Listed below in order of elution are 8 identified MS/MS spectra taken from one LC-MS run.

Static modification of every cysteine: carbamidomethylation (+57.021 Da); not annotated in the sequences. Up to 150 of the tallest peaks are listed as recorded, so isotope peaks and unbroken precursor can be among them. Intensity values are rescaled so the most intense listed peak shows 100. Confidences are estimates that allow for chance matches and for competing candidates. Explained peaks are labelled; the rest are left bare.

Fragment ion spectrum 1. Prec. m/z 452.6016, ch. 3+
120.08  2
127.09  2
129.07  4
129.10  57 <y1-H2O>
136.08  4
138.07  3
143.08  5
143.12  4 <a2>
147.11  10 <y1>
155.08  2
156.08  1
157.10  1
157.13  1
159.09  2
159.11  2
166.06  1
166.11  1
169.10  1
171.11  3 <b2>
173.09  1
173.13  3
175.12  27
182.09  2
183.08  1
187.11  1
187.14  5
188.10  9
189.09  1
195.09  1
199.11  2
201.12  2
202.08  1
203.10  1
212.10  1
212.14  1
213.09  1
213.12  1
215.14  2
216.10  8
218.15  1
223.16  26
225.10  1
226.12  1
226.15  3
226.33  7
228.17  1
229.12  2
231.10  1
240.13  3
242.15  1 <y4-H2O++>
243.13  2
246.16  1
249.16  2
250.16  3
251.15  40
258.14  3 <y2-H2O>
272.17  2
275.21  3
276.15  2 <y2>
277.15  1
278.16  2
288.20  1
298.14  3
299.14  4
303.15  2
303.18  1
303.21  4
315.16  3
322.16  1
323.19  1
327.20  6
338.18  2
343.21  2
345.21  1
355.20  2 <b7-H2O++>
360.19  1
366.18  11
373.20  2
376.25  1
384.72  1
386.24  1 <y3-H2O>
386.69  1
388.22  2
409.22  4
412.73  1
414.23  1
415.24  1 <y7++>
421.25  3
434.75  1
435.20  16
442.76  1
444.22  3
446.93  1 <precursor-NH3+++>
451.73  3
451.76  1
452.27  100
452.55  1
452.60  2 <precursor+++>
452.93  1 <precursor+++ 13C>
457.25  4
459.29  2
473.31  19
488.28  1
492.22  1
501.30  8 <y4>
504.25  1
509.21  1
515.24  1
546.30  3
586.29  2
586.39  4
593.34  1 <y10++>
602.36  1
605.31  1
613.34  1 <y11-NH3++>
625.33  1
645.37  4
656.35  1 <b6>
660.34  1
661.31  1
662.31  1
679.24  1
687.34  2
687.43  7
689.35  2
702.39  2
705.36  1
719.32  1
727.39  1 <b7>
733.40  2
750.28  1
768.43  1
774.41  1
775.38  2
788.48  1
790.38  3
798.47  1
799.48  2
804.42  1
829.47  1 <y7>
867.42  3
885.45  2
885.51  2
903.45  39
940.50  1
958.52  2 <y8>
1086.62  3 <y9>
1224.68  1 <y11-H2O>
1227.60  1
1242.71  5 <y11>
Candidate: LGVKEEAKPKEK (confident, 99%)
PTMs: none
Molecular formula: C60H106N16O19
Measured neutral mass: 1354.783 Da

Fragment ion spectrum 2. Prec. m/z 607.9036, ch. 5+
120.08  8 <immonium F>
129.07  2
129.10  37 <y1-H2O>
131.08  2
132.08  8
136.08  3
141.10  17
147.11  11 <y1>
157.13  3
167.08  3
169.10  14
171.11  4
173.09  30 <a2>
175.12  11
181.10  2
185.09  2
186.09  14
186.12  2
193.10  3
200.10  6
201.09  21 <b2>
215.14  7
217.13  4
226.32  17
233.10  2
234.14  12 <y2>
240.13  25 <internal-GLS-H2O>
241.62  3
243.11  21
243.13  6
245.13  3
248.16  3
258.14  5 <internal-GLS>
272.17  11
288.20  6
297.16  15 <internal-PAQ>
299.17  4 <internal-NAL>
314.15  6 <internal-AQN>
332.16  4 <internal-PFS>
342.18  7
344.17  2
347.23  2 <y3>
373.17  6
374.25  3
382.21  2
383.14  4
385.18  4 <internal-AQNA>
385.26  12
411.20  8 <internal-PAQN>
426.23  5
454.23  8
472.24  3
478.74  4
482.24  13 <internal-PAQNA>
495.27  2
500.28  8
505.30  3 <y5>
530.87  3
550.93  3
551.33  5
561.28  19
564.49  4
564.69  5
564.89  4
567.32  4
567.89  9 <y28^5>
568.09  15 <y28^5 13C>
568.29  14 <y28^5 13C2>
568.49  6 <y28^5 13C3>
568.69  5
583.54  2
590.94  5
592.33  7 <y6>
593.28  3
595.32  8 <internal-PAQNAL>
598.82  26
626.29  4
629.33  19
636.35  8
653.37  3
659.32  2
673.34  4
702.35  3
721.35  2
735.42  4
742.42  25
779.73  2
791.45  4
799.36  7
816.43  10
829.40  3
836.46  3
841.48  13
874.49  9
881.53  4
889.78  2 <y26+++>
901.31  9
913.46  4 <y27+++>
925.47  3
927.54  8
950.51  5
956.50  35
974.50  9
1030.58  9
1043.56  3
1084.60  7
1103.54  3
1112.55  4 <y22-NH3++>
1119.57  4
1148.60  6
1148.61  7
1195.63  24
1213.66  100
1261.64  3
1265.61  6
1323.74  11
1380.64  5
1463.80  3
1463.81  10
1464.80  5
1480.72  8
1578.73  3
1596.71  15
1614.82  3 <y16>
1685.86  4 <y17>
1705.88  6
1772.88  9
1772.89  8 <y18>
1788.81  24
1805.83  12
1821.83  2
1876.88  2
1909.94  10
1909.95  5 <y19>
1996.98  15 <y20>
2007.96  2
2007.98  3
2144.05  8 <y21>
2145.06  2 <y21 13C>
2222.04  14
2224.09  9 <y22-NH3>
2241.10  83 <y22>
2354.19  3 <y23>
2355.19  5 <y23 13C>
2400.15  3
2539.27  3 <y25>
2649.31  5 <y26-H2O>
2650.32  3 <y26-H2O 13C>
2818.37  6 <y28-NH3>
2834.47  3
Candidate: AEPAQNALPFSHSAGDRTQGLSHASSAISK (probable, 90%)
PTMs: none
Molecular formula: C128H203N41O45
Measured neutral mass: 3034.482 Da
Probably mixed in: NQVAM(ox)NPTNTVFDAKR [z=3] - y1 175.12, b2 243.11, b3 342.18, y3 374.25, y5 636.35, y6 735.42, y7 836.46, y8 950.51, y10 1148.61, y13 1480.72

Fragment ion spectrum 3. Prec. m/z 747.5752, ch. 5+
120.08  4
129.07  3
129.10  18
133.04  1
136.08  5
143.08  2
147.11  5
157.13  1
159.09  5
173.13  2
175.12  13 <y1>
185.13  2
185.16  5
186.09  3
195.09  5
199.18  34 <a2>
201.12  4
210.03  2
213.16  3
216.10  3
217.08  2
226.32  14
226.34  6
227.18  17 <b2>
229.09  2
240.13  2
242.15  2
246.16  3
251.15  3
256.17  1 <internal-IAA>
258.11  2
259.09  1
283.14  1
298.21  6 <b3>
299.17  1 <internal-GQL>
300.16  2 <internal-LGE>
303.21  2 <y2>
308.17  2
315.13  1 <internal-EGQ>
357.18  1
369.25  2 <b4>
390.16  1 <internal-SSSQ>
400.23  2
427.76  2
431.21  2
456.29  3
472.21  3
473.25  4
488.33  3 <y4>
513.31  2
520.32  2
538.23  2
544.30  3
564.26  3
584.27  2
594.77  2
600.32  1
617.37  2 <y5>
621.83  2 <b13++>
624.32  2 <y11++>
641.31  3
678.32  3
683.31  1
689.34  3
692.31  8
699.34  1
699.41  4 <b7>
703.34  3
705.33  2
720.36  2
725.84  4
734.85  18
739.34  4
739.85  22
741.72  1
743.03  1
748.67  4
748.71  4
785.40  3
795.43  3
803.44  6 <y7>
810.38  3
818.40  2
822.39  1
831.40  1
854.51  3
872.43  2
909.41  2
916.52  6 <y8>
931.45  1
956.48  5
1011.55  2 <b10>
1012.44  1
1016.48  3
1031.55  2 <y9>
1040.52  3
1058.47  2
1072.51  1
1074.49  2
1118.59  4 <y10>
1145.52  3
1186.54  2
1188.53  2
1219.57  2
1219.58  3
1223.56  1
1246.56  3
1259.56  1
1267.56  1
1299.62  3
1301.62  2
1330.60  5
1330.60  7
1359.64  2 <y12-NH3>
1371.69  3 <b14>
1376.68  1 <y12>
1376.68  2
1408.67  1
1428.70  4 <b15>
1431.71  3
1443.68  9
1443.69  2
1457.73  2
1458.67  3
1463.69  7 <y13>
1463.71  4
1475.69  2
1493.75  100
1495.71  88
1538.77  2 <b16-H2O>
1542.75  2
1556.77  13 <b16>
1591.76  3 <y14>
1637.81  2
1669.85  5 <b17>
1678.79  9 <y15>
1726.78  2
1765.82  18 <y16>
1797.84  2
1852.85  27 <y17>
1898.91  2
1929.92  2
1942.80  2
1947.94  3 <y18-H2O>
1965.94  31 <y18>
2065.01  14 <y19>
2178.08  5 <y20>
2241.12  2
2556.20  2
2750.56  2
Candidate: LIAASSRPSQSGSEGQLVLSSSQSEESDLGEEGKKR (confident, 99%)
PTMs: none
Molecular formula: C152H257N47O62
Measured neutral mass: 3732.840 Da

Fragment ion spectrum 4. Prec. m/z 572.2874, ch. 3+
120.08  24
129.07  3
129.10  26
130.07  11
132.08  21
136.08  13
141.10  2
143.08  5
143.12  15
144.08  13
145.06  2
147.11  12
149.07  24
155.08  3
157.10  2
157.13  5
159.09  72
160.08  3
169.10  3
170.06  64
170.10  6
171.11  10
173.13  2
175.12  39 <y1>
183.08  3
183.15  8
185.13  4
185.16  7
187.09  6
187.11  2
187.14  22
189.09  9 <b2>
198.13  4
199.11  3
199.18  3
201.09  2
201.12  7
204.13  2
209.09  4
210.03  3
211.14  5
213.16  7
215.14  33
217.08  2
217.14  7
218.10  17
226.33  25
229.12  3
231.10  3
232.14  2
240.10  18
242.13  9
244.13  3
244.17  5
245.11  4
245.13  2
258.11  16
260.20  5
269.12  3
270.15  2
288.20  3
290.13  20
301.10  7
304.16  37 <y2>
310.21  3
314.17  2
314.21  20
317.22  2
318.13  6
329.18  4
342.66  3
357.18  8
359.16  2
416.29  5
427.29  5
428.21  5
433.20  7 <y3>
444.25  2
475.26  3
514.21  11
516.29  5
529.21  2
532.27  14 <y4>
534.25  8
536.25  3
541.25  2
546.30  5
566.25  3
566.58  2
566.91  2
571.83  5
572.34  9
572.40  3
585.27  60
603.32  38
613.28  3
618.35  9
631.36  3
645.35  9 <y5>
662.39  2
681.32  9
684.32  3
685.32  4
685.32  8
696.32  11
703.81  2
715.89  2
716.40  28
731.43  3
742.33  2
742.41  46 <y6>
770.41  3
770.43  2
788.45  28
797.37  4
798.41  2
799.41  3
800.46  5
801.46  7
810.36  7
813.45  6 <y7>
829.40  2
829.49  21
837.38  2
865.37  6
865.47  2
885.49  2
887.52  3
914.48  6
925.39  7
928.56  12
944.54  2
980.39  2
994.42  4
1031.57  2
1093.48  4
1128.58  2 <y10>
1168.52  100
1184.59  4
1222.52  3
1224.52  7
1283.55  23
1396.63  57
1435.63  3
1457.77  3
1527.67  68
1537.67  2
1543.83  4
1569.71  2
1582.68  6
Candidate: STPTAEDVTAPLVEER (probable, 90%)
PTMs: none
Molecular formula: C72H119N19O29
Measured neutral mass: 1713.840 Da
Probably mixed in: TLVLIGASGVGR [z=2] - b2 215.14, y2 232.14, b3 314.21, b4 427.29, y5 475.26, y6 546.30, y7 603.32, y8 716.40, y9 829.49, y10 928.56

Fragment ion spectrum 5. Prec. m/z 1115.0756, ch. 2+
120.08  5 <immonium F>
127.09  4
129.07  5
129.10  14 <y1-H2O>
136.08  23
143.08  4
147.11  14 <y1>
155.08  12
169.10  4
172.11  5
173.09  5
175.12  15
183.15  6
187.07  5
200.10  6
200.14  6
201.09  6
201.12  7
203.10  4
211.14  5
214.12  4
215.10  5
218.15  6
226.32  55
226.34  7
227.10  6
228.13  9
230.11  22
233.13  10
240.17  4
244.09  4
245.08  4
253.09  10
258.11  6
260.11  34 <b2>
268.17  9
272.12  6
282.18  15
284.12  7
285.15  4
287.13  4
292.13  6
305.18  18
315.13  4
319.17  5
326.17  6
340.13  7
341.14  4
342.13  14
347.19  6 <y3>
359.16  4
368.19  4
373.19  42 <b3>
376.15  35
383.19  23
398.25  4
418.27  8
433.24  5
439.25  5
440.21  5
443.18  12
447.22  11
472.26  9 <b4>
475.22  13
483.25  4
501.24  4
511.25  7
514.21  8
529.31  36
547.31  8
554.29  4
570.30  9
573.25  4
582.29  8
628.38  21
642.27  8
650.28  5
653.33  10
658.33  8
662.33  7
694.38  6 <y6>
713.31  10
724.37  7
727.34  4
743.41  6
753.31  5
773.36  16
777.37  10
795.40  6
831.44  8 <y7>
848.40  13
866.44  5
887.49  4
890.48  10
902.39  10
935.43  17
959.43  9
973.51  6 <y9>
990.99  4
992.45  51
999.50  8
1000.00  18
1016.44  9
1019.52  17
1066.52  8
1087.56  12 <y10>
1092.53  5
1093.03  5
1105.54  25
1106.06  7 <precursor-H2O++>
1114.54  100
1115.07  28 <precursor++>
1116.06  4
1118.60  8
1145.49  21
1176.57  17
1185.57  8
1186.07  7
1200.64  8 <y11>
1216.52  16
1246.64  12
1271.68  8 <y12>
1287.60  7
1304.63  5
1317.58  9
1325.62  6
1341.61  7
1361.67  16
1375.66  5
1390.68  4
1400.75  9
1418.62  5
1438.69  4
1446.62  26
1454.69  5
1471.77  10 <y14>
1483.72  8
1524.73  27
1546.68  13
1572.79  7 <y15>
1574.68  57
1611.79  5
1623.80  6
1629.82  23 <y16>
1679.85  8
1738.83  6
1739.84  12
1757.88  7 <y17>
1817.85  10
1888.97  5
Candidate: VCLVQGTAEALNAAHSFIAEK (probable, 90%); or VCLVQGTAEALNAAHSFIEAK (unlikely, 5%)
PTMs: only the fixed ones
Molecular formula: C97H157N27O31S
Measured neutral mass: 2228.137 Da

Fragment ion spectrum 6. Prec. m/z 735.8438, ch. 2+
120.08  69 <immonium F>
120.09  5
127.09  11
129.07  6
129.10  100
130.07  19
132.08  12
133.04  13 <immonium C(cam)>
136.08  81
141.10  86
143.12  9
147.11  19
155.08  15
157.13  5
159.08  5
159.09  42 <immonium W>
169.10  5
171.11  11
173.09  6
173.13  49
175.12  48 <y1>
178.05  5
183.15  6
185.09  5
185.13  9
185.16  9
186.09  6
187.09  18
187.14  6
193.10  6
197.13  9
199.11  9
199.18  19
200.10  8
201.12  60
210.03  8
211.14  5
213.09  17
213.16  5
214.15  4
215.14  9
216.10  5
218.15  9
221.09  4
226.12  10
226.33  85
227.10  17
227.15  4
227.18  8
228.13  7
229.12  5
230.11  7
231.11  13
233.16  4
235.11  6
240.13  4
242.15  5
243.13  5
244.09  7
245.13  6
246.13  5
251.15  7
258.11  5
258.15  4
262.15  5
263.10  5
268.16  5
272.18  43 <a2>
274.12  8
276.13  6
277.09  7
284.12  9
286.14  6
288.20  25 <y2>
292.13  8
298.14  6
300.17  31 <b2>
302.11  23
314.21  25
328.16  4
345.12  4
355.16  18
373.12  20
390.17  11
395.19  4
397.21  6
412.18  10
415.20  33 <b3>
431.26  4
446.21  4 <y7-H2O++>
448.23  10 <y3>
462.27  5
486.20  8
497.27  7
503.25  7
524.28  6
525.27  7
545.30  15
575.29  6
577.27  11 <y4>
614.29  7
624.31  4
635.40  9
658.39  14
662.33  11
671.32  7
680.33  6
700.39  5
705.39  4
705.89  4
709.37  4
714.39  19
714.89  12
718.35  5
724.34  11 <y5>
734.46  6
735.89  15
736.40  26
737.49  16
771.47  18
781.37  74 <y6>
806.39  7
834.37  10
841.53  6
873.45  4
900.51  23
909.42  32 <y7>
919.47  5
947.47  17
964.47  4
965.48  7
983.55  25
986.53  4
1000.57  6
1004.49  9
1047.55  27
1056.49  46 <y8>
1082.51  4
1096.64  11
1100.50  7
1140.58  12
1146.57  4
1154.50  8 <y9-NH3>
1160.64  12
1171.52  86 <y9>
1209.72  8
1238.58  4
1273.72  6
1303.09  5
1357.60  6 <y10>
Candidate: LWDFQGFECIR (confident, 99%)
PTMs: only the fixed ones
Molecular formula: C68H95N17O18S
Measured neutral mass: 1469.673 Da

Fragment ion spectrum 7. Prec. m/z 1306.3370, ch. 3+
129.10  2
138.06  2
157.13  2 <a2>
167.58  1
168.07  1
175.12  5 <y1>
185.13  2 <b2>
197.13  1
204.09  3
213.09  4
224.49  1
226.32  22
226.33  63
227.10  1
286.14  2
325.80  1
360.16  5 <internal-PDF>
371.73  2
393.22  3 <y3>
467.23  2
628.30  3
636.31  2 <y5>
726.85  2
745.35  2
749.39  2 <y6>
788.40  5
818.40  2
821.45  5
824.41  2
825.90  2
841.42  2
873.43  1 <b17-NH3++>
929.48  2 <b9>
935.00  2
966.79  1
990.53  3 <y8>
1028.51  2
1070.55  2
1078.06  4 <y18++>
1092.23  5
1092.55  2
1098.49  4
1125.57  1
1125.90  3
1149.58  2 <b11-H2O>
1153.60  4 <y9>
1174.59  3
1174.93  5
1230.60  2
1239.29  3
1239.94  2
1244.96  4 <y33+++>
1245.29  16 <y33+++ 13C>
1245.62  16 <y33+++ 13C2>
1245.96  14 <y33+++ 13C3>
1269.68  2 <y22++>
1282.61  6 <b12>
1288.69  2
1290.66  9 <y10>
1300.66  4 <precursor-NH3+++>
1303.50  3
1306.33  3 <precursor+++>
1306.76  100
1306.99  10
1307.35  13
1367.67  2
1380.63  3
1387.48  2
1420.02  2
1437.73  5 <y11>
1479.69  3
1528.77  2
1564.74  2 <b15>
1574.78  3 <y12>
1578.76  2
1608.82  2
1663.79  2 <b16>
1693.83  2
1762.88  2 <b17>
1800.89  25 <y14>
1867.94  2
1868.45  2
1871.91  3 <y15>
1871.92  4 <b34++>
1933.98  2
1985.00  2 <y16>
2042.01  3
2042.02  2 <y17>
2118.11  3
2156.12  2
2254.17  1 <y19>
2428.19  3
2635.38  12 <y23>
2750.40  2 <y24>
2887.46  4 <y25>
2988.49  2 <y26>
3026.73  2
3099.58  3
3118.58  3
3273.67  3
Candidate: ALPDFTGVQTHDPNAVVIGLAPEHFHYQLLNEAFR (probable, 90%)
PTMs: none
Molecular formula: C180H266N48O51
Measured neutral mass: 3915.989 Da

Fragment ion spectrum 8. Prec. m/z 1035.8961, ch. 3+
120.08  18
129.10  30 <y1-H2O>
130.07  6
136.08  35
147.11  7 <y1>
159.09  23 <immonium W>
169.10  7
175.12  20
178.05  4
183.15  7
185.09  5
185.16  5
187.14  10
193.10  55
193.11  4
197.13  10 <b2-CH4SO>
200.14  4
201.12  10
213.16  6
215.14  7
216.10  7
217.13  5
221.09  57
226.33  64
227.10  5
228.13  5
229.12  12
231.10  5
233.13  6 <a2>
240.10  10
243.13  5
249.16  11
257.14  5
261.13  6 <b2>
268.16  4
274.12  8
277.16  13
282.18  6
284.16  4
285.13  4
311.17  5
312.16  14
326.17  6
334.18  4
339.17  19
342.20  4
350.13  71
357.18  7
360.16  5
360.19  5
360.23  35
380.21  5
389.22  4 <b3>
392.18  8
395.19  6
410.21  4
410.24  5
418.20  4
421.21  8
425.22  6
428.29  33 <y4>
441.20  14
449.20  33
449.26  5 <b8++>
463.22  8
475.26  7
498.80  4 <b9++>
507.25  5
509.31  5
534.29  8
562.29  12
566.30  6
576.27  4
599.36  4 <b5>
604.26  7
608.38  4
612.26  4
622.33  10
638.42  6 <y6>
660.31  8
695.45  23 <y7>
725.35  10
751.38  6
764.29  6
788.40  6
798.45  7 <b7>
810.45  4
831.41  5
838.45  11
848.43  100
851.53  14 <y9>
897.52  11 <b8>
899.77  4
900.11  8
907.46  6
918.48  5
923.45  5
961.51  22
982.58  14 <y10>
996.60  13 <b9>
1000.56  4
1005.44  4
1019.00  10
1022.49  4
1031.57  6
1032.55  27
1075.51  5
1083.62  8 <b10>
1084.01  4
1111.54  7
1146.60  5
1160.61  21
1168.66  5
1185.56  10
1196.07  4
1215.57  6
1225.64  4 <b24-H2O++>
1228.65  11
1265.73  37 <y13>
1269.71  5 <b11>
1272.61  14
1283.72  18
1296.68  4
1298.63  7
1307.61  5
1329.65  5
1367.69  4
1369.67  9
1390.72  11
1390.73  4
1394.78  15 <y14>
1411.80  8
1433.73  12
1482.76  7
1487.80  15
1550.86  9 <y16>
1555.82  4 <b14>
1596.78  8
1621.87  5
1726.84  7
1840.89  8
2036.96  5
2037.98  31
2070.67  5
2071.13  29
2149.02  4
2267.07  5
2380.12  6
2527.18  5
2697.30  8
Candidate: M(ox)LKPLAQVVSWSQAGVEPSVMGVGPIPAIK (probable, 90%)
PTMs: oxidation on M1
Molecular formula: C141H233N35O39S2
Measured neutral mass: 3104.666 Da

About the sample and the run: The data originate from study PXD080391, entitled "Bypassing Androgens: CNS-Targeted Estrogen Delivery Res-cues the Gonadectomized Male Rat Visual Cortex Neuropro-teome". Sample source (organism): Rattus norvegicus. Visual cortex homogenized in 8 M urea, reduced, alkylated, trypsin digested, C18 cleanup; nanoLC on PepMap Neo C18 with Orbitrap Exploris 480, positive mode, DDA (90 min gradient) and DIA (60 min, variable 8 m/z windows). Recorded for this sample: strain: Brown Norway; material: visual cortex; treatment: orchiectomy. enzyme=trypsin. Instrument | Orbitrap Exploris 480.